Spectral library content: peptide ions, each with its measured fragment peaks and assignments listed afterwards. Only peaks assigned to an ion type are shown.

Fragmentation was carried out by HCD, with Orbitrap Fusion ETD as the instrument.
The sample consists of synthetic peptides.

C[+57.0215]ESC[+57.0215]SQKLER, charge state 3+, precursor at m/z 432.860
101.071	3	immonium Q
102.055	9	immonium E
133.043	35	a(1)
175.118	38	y(1)
248.070	12	internal SC[+57.0215]
262.084	26	a(2)
290.079	10	b(2)
304.161	22	y(2)
328.689	4	y(5)-NH3++
359.101	8	b(3)-H2O
377.111	4	b(3)
380.718	25	y(6)++
417.245	47	y(3)
451.729	3	y(7)-H2O++
452.223	7	y(7)-NH3++
460.734	27	y(7)++
504.250	100	y(8)++
545.340	31	y(4)
559.765	38	y(9)-H2O++
568.772	32	y(9)++
673.397	11	y(5)
743.401	9	y(6)-NH3
760.433	29	y(6)
P(correct): 99%

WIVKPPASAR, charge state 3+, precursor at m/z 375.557
129.111	1	immonium R
158.093	2	y(1)-NH3
159.092	40	immonium W
175.119	8	y(1)
185.164	8	internal IV-CO
213.159	2	internal IV
228.171	8	internal VK
246.157	2	y(2)
251.142	16	y(5)++
272.175	18	a(2)
299.669	68	y(6)++
304.183	4	b(5)-NH3++
316.161	2	y(3)-NH3
333.188	14	y(3)
363.716	12	y(7)++
369.880	4	prec-NH3+++
404.224	15	y(4)
438.310	1	internal IVKP
469.790	2	y(9)++
484.253	2	y(5)-NH3
501.277	50	y(5)
510.308	5	b(4)-NH3
580.318	3	y(6)-H2O
581.305	5	y(6)-NH3
598.330	100	y(6)
607.356	3	b(5)-NH3
726.424	12	y(7)
825.491	2	y(8)
P(correct): 99%

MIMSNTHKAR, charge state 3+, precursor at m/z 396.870
104.053	45	immonium M
110.071	55	immonium H
112.087	2	immonium R-NH3
158.092	2	y(1)-NH3
175.119	33	y(1)
191.084	7	internal MS-CO
202.081	2	internal SN
216.097	3	internal NT
217.136	100	a(2)
219.079	5	internal MS
239.113	2	internal TH
245.131	14	b(2)
246.156	11	y(2)
256.157	5	y(4)++
306.682	9	y(5)++
355.194	6	y(6)-NH3++
363.702	11	y(6)++
374.252	13	y(3)
398.711	8	y(7)-NH3++
407.220	43	y(7)++
463.734	13	y(8)-H2O++
464.230	15	y(8)-NH3++
472.739	87	y(8)++
511.309	25	y(4)
529.284	16	y(9)++
612.364	11	y(5)
613.356	5	y(5) 13C
709.374	5	y(6)-NH3
726.405	10	y(6)
796.397	6	y(7)-NH3
813.429	32	y(7)
944.464	5	y(8)
P(correct): 99%